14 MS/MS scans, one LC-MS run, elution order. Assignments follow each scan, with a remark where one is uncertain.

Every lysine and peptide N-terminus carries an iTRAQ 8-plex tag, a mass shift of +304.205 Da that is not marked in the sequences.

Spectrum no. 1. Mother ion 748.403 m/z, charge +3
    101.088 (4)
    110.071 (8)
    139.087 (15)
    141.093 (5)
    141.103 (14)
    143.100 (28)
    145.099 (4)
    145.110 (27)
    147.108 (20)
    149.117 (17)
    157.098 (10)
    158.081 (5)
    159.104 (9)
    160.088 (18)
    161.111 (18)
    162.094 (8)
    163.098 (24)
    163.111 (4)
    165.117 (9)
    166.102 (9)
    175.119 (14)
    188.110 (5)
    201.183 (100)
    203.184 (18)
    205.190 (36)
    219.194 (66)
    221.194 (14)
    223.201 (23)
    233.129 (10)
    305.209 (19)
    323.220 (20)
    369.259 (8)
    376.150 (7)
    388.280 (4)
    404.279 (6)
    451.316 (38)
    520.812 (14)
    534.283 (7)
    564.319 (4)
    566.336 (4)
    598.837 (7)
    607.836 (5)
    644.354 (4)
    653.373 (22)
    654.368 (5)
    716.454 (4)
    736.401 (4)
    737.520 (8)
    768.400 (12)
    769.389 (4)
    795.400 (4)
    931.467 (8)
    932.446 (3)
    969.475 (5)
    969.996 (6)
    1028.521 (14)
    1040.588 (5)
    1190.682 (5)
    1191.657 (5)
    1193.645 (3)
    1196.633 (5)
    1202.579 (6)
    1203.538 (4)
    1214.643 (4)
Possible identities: {"KSTDSSPYDSDK as its M+1 isotope": 0.99}
Calculated monoisotopic mass: 2241.1893 Da | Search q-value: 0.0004 | Neutral mass: 2242.187 Da (M+1 peak) | Order not fixed by the main ion series: S2-D4
Fragment assignments: y(1) 451.316; y(3) 653.373; cleaved tag 305.209; b(4)^2+ 520.812; y(6) 1028.521; y(4) 768.400; b(1) 737.520; b(1)^2+ 369.259; y(5) 931.467; b(6)-H2O^2+ 598.837; y(8) 1202.579; b(6)^2+ 607.836; y(2) 566.336; b(9)^2+ 795.400; b(5)^2+ 564.319

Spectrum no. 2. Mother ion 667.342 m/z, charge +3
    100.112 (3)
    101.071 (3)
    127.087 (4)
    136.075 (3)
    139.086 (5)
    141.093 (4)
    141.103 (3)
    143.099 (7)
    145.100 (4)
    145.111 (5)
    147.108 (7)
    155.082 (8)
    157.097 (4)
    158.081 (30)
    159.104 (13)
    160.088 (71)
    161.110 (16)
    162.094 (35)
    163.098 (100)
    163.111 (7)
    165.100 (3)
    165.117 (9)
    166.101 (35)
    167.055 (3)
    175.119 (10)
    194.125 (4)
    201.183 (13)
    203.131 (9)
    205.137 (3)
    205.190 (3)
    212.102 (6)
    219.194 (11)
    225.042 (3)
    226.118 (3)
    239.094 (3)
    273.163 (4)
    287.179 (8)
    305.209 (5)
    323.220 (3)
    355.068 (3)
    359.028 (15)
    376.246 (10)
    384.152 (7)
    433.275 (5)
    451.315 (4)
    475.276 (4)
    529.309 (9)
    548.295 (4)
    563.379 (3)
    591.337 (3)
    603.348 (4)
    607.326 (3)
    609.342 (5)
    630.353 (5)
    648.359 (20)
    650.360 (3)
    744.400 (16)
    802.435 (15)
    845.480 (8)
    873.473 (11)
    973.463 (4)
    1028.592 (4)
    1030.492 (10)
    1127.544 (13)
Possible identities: {"AGTGGPGAPGGGN[+0.9840]NTPGTVR": 0.95}
Calculated monoisotopic mass: 1999.0026 Da | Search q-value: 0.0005 | Protein: Dynein light intermediate chain (A0A3Q1H4S3) | Species: Acanthochromis polyacanthus | Neutral mass: 1999.004 Da | Order not fixed by the main ion series: T3-G4, P6-G7, G11-N13, P16-V19
Fragment assignments: b(5) 648.359; y(7) 744.400; b(7) 802.435; y(12) 1127.544; b(8) 873.473; b(1) 376.246; y(11) 1030.492; y(1) 175.119; y(5) 529.309; a(8) 845.480; PGGGN[+0.9840] internal 384.152; GGP internal 212.102; y(6) 630.353; b(2) 433.275; y(10) 973.463; b(4) 591.337; PGA internal 226.118

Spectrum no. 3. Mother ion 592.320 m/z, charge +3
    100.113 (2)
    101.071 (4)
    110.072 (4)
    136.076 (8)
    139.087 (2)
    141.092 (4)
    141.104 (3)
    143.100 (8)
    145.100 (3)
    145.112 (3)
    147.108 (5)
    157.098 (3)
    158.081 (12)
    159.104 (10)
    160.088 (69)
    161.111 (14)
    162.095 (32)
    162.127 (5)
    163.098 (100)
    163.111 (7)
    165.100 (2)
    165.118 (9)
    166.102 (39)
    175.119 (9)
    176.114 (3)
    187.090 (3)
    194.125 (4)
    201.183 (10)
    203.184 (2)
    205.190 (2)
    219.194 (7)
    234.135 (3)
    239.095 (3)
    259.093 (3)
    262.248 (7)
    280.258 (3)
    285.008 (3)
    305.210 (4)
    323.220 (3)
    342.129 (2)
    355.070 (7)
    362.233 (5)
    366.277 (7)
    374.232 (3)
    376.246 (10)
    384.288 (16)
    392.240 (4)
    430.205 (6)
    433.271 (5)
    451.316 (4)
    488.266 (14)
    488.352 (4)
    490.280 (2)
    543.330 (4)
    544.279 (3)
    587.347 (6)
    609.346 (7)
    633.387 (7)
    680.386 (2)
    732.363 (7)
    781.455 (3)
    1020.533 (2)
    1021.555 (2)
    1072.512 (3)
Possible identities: none found
Neutral mass: 1773.938 Da

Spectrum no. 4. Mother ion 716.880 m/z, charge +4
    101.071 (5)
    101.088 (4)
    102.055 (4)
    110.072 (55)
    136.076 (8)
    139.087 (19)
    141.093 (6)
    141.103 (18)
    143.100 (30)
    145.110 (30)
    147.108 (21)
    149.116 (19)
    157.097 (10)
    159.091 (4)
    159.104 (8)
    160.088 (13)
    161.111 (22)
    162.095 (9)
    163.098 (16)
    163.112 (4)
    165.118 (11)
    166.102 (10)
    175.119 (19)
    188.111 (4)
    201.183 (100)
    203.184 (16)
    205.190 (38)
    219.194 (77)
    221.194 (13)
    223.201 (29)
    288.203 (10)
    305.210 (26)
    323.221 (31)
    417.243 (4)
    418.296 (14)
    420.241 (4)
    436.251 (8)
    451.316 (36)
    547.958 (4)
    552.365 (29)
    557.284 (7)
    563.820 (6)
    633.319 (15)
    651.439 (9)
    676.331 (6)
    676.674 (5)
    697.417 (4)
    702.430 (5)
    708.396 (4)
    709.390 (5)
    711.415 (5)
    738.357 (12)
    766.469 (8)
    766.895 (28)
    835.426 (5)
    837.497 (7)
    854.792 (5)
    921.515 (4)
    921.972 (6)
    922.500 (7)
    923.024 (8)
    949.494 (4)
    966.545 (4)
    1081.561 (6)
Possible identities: {"MKEEQYDHLDEADVTK as its M+1 isotope": 0.99}
Calculated monoisotopic mass: 2862.4838 Da | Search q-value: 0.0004 | Protein: Heat shock protein 4b (A0A3Q1GC59) | Species: Acanthochromis polyacanthus | Neutral mass: 2863.491 Da (M+1 peak) | Order not fixed by the main ion series: K2-E4, Q5-Y6
Fragment assignments: immonium H 110.072; y(1) 451.316; y(2) 552.365; b(7)^2+ 766.895; cleaved tag 305.210; b(10)^3+ 633.319; b(13)^3+ 738.357; y(3) 651.439; y(4) 766.469; b(1) 436.251; immonium Y 136.076; y(5) 837.497; b(8)^3+ 557.284; y(7) 1081.561; b(11)^3+ 676.331; b(4)^2+ 563.820; immonium Q 101.071; b(8)^2+ 835.426; b(6)^2+ 709.390; immonium E 102.055; y(6) 966.545; b(10)^2+ 949.494

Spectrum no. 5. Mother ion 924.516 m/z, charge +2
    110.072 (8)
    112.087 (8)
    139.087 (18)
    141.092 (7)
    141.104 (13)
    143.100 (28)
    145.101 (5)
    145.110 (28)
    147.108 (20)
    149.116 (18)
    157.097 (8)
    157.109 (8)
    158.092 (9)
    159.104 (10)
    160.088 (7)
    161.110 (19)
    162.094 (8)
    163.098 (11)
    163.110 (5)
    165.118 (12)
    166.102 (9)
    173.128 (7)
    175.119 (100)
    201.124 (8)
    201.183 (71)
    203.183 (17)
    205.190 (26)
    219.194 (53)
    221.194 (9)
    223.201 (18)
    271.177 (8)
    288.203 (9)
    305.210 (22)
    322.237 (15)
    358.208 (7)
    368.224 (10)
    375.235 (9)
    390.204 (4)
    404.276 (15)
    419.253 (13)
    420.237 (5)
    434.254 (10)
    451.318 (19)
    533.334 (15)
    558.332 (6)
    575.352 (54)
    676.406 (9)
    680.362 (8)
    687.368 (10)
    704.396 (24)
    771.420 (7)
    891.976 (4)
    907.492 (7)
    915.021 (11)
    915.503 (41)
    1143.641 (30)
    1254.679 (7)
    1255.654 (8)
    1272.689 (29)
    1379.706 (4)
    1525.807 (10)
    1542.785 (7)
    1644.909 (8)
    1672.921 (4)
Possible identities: {"NREPTQLESLSIR as its M+1 isotope": 0.99}
Calculated monoisotopic mass: 1846.0215 Da | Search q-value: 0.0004 | Protein: Small nuclear ribonucleoprotein Sm D1 (A0A3Q1GN41) | Species: Acanthochromis polyacanthus | Neutral mass: 1847.017 Da (M+1 peak) | Order not fixed by the main ion series: P4-L7
Fragment assignments: y(1) 175.119; b(2) 575.352; parent-NH3^2+ 915.503; b(7) 1143.641; b(8) 1272.689; b(3) 704.396; cleaved tag 305.210; b(1) 419.253; parent-H2O^2+ 915.021; b(3)-NH3 687.368; y(1)-NH3 158.092; y(2) 288.203; y(3) 375.235; a(3) 676.406; y(2)-NH3 271.177; immonium R-NH3 112.087; y(1)-H2O 157.109; b(8)-NH3 1255.654; SL internal 201.124; b(9)^2+ 680.362; b(8)-H2O 1254.679; y(3)-NH3 358.208; b(11)-H2O^2+ 771.420; SL-CO internal 173.128; b(2)-NH3 558.332; b(12) 1672.921

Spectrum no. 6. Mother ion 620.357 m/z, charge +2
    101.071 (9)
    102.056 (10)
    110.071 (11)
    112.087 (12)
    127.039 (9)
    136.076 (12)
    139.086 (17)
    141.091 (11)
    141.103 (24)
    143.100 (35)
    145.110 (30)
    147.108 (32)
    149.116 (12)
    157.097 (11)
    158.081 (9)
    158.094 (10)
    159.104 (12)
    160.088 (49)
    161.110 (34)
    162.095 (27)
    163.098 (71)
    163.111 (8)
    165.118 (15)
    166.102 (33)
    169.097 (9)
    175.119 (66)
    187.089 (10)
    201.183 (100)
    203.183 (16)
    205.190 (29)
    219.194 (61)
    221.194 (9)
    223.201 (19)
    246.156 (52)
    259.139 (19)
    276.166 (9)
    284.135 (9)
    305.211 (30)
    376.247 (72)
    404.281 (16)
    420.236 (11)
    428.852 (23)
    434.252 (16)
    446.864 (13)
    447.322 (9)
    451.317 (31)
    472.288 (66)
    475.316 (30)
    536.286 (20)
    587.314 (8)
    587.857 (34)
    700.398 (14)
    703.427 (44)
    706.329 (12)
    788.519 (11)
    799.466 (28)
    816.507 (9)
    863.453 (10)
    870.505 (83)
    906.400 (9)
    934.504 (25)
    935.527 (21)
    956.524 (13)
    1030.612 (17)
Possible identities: {"AVLDIM[+15.9949]TR as its M+1 isotope": 0.99}
Calculated monoisotopic mass: 1237.7007 Da | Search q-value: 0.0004 | Protein: Endophilin-A1-like (A0A3Q1GQP9) | Species: Acanthochromis polyacanthus | Neutral mass: 1238.699 Da (M+1 peak) | Order not fixed by the main ion series: L3-D4
Fragment assignments: b(1) 376.247; y(4)-CH4SO 472.288; y(1) 175.119; b(4) 703.427; parent-CH4SO^2+ 587.857; b(2) 475.316; cleaved tag 305.211; y(7)-CH4SO 799.466; y(4) 536.286; y(2)-NH3 259.139; y(6)-CH4SO 700.398; immonium R-NH3 112.087; a(5) 788.519; y(7) 863.453; y(1)-NH3 158.094; b(5) 816.507; y(2) 276.166; a(2) 447.322; y(5)-CH4SO 587.314

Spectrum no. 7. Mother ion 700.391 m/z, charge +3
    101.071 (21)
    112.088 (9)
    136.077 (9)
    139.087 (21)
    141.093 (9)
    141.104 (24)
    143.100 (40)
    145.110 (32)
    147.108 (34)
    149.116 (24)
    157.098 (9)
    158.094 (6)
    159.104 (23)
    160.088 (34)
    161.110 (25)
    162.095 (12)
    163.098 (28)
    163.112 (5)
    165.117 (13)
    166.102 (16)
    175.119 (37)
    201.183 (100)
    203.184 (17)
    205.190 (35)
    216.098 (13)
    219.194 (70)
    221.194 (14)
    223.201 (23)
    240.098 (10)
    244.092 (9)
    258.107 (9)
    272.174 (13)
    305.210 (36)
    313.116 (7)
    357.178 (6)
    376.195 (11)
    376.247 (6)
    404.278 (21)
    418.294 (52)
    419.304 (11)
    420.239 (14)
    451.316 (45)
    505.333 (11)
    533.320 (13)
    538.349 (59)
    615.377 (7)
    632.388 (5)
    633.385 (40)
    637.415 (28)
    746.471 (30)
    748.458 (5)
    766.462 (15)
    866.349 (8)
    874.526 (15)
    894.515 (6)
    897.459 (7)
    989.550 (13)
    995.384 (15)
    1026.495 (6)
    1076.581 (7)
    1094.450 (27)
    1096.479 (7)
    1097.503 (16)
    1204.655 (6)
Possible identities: {"LSQIQDSQQEVSK as its M+1 isotope": 0.99}
Calculated monoisotopic mass: 2097.1527 Da | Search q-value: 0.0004 | Neutral mass: 2098.151 Da (M+1 peak) | Order not fixed by the main ion series: none
Fragment assignments: y(2) 538.349; b(1) 418.294; y(1) 451.316; b(3) 633.385; cleaved tag 305.210; b(4) 746.471; y(3) 637.415; immonium Q 101.071; b(5) 874.526; y(4) 766.462; b(6) 989.550; b(2) 505.333; b(3)-H2O 615.377; b(7) 1076.581; IQD internal 357.178; y(5) 894.515; b(8) 1204.655; y(4)-H2O 748.458

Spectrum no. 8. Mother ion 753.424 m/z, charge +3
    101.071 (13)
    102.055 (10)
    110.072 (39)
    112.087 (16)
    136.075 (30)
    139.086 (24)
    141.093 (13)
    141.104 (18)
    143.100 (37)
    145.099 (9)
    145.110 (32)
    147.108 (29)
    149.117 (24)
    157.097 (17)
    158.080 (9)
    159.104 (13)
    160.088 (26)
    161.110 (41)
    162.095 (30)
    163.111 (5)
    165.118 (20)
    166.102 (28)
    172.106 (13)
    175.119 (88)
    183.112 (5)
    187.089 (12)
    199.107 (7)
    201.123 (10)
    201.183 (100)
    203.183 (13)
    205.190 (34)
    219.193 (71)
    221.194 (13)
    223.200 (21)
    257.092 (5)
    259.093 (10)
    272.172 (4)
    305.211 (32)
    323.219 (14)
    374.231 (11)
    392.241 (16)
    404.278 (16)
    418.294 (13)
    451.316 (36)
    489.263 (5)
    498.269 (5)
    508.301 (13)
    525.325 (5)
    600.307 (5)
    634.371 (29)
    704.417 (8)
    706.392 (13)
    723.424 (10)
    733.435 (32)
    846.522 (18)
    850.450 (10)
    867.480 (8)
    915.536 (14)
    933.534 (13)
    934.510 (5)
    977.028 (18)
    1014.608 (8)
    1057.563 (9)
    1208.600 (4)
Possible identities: {"SLEVLSVTEQGSPTPPRR as its M+1 isotope": 0.99}
Calculated monoisotopic mass: 2256.2381 Da | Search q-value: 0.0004 | Protein: Serine/threonine-protein kinase BRSK2-like (A0A3Q1GNM2) | Species: Acanthochromis polyacanthus | Neutral mass: 2257.250 Da (M+1 peak) | Order not fixed by the main ion series: L2-E3, S6-E9, G11-S12, P13-T14, P15-R17
Fragment assignments: y(1) 175.119; b(4) 733.435; cleaved tag 305.211; b(3) 634.371; b(5) 846.522; immonium R-NH3 112.087; b(1) 392.241; b(6)-H2O 915.536; y(6)-NH3 706.392; y(4)-NH3 508.301; immonium Q 101.071; y(6) 723.424; immonium E 102.055; y(8)-NH3 850.450; y(8) 867.480; b(7)-H2O 1014.608; y(4) 525.325; y(9)^2+ 498.269; y(9)-H2O^2+ 489.263; y(11)-NH3 1208.600

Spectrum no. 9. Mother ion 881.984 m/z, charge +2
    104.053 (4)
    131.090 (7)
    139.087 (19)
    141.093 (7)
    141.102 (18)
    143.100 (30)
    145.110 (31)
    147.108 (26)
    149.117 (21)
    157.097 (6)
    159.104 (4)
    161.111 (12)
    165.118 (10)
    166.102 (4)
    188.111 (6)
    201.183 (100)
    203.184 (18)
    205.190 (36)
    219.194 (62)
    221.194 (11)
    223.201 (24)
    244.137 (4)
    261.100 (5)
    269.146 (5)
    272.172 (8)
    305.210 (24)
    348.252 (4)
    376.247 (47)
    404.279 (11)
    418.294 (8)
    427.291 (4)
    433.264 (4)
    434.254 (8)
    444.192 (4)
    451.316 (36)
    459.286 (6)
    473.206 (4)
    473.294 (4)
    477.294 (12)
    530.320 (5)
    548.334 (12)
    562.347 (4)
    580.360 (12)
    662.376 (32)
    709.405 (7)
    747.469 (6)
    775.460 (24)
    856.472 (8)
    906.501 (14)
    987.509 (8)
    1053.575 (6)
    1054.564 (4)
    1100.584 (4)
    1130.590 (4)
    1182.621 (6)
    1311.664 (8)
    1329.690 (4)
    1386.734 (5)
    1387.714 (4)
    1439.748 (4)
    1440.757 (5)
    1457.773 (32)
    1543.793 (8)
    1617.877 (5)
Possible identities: {"ATANIMFEEK as its M+1 isotope": 0.99}
Calculated monoisotopic mass: 1760.9592 Da | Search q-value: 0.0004 | Protein: Receptor expression-enhancing protein (A0A3Q1EK93) | Species: Acanthochromis polyacanthus | Neutral mass: 1761.953 Da (M+1 peak) | Order not fixed by the main ion series: none
Fragment assignments: b(1) 376.247; y(1) 451.316; b(4) 662.376; cleaved tag 305.210; b(5) 775.460; b(6) 906.501; y(2) 580.360; b(3) 548.334; b(2) 477.294; y(4) 856.472; y(5) 987.509; b(9) 1311.664; y(3) 709.405; b(7) 1053.575; a(5) 747.469; b(2)-H2O 459.286; b(8) 1182.621; b(3)-H2O 530.320; y(9) 1386.734; a(1) 348.252; y(6) 1100.584; y(2)-H2O 562.347; immonium M 104.053

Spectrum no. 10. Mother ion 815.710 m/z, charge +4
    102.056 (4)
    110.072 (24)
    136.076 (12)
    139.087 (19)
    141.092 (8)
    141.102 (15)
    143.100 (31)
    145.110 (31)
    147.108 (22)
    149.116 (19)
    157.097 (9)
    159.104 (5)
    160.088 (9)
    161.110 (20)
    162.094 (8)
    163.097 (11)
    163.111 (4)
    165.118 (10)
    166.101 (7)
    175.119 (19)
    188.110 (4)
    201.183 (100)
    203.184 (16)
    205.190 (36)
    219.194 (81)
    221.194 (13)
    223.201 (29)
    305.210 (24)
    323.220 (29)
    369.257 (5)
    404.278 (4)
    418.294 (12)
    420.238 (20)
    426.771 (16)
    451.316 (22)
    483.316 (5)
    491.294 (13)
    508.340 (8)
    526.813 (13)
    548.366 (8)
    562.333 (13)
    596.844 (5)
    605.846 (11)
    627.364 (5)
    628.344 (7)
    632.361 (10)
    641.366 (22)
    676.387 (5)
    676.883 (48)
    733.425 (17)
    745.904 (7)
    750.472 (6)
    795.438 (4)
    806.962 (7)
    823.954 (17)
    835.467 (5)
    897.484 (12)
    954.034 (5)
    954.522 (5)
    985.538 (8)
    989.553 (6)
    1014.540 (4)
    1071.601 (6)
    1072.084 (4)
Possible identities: {"DKEAASAALFGVTSSPRPDIEGK as its M+1 isotope": 0.99}
Calculated monoisotopic mass: 3257.8024 Da | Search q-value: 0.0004 | Protein: Microtubule-associated protein 1Aa (A0A3Q1ES06) | Species: Acanthochromis polyacanthus | Neutral mass: 3258.811 Da (M+1 peak) | Order not fixed by the main ion series: T13-D19, I20-E21
Fragment assignments: b(8)^2+ 676.883; cleaved tag 305.210; b(7)^2+ 641.366; y(1) 451.316; b(1) 420.238; y(13)^2+ 823.954; b(9)^2+ 733.425; b(2)^2+ 426.771; b(4)^2+ 526.813; b(3)^2+ 491.294; b(5)^2+ 562.333; y(14)^2+ 897.484; b(6)^2+ 605.846; b(7)-H2O^2+ 632.361; y(2) 508.340; b(10)^2+ 806.962; y(11)^2+ 745.904; y(16)^2+ 989.553; y(4) 750.472; b(11)^2+ 835.467; y(15)^2+ 954.034; b(6)-H2O^2+ 596.844; y(12)^2+ 795.438; immonium E 102.056

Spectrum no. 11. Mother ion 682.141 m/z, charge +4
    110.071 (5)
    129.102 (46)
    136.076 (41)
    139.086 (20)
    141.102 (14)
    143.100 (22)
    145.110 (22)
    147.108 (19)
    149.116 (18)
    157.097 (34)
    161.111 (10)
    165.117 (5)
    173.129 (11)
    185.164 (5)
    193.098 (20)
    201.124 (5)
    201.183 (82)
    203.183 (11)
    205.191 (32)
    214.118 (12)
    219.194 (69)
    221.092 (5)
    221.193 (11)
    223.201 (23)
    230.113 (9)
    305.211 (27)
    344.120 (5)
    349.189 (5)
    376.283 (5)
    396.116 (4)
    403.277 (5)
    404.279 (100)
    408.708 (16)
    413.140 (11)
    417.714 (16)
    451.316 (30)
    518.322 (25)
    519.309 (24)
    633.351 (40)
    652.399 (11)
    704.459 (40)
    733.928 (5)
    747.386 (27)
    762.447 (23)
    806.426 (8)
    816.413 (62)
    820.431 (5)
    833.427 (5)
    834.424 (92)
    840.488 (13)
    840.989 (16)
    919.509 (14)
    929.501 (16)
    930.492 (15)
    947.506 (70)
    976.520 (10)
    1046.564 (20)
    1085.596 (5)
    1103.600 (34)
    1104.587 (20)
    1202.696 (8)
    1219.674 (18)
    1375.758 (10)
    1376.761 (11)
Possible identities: {"VNN[+0.9840]NSLVGVGYTQTLRPGVK": 0.80, "VN[+0.9840]NNSLVGVGYTQTLRPGVK": 0.15}
Protein: Non-selective voltage-gated ion channel VDAC2 (A0A3Q1EJC2) | Species: Acanthochromis polyacanthus | Neutral mass: 2724.535 Da
Fragment assignments for the first candidate: b(1) 404.279; b(5) 834.424; b(6) 947.506; b(5)-H2O 816.413; VG-CO internal 129.102; immonium Y 136.076; y(4) 704.459; b(3) 633.351; VG internal 157.097; b(8) 1103.600; y(1) 451.316; cleaved tag 305.211; b(4) 747.386; b(2) 518.322; y(11)^2+ 762.447; b(7) 1046.564; GY-CO internal 193.098; y(13)^2+ isotope 840.989; b(6)-H2O 929.501; b(6)-NH3 930.492; a(6) 919.509; y(13)^2+ 840.488; GVG internal 214.118; SL-CO internal 173.129; y(9)^2+ 652.399; TQ internal 230.113; a(5) 806.426; b(8)-H2O 1085.596; GY internal 221.092; NN[+0.9840]N internal 344.120; a(1) 376.283; SL internal 201.124; y(10)^2+ 733.928

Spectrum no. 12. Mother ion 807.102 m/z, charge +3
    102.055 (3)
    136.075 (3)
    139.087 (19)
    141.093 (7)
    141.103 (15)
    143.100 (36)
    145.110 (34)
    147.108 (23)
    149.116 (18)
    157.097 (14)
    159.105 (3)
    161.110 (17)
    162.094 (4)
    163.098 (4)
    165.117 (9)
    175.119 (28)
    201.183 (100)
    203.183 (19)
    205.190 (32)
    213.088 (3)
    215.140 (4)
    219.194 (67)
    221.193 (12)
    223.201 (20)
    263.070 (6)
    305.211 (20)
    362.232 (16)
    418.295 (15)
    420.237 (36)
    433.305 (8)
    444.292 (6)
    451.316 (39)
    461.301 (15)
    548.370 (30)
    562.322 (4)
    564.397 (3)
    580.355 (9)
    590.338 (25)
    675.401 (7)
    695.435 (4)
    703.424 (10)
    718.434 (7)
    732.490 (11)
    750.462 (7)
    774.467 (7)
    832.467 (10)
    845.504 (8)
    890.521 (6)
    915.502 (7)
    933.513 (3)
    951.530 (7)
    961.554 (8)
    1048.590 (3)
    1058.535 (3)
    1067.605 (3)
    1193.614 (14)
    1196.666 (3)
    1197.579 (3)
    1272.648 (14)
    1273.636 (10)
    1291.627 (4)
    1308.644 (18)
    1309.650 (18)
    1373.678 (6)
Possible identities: {"TAIQTAAM[+15.9949]DMLGGSGIEK as its M+1 isotope": 0.50, "TAIQTAAMDM[+15.9949]LGGSGIEK as its M+1 isotope": 0.35, "none of these": 0.15}
Protein: Hydroxysteroid dehydrogenase-like protein 2 (A0A3Q1F970) | Species: Acanthochromis polyacanthus | Neutral mass: 2418.284 Da (M+1 peak)
Fragment assignments for the first candidate: y(1) 451.316; cleaved tag 305.211; y(2) 580.355; y(1)-H2O 433.305; b(7) 961.554; y(7) 951.530; b(4) 718.434; y(4) 750.462; b(6) 890.521; y(7)-H2O 933.513; immonium E 102.055

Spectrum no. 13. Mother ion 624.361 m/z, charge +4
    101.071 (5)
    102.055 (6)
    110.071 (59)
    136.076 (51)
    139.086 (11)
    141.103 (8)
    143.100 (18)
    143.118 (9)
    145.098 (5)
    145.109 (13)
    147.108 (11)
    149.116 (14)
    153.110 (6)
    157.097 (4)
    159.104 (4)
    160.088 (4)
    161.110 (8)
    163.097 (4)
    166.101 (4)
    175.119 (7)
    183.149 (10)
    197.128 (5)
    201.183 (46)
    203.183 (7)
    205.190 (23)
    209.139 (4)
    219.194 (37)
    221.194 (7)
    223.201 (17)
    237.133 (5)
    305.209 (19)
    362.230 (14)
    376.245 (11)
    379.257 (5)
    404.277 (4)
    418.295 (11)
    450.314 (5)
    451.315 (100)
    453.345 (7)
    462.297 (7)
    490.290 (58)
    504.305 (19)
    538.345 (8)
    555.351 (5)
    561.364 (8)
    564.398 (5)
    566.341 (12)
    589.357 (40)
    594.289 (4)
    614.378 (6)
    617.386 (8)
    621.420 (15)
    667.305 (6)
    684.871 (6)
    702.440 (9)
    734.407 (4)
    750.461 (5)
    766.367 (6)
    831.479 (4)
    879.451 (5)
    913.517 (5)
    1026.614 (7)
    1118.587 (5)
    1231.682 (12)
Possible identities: {"GQVLTADELHVLYEGIK as its M+1 isotope": 0.99}
Calculated monoisotopic mass: 2492.4100 Da | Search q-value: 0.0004 | Protein: Pyridoxal kinase (A0A3Q1G5A8) | Species: Acanthochromis polyacanthus | Neutral mass: 2493.415 Da (M+1 peak) | Order not fixed by the main ion series: T5-E8
Fragment assignments: y(1) 451.315; immonium H 110.071; b(2) 490.290; immonium Y 136.076; b(3) 589.357; cleaved tag 305.209; y(3) 621.420; b(1) 362.230; b(9) 1231.682; b(4) 702.440; a(3) 561.364; y(6) 1026.614; a(2) 462.297; immonium E 102.055; b(10)^2+ 684.871; y(4) 750.461; y(2) 564.398; immonium Q 101.071; y(5) 913.517; HV internal 237.133; b(8) 1118.587; HV-CO internal 209.139; b(11)^2+ 734.407

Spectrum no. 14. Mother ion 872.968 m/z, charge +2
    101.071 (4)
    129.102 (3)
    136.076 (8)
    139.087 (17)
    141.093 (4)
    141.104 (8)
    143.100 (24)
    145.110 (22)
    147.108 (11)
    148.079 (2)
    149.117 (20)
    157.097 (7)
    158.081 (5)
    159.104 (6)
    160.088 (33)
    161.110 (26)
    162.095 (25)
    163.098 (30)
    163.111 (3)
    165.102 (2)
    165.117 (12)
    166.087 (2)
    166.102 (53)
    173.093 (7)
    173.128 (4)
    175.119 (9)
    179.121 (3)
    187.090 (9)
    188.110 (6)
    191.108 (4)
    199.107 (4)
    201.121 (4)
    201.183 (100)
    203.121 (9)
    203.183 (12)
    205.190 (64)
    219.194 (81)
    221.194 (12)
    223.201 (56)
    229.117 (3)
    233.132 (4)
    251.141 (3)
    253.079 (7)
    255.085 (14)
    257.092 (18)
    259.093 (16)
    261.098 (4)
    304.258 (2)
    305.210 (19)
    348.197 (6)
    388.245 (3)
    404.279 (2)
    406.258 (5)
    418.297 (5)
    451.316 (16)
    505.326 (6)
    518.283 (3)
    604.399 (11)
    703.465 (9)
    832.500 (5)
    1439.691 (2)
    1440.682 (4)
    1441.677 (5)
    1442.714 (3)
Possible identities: {"TVVVEM[+15.9949]GNVESLF as its M+1 isotope": 0.45, "none of these": 0.55}
Neutral mass: 1743.921 Da (M+1 peak)
Fragment assignments: cleaved tag 305.210; b(3) 604.399; b(4) 703.465; y(3)-H2O 348.197; b(2) 505.326; b(5) 832.500; b(1) 406.258; y(1) 166.087

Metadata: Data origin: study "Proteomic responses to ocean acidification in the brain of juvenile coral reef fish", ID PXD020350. Sample source (organism): Acanthochromis polyacanthus. Recorded for this sample: material: whole brain; time: juvenile, 5 weeks old; extract: protein, tryptic peptides, SCX fractionated; mixed channels: control and elevated CO2 (short-term, long-term, inter-generational) for sensitive and tolerant parental phenotypes. Proteolysis was carried out with trypsin. Spectra from Q Exactive HF.